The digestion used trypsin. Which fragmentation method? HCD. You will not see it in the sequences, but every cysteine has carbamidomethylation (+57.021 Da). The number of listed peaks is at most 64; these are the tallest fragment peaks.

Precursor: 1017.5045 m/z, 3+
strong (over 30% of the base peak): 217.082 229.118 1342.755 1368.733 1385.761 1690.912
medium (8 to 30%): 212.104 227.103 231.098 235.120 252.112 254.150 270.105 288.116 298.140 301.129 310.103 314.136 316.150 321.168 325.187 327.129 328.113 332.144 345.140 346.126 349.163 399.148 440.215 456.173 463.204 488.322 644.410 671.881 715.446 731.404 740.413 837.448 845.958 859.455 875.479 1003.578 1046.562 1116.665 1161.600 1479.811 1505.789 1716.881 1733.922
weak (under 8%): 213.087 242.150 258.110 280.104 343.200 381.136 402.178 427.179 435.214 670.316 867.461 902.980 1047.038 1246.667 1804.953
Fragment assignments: no ion series assigned
Candidate: no reliable match
Measured neutral mass: 3049.492 Da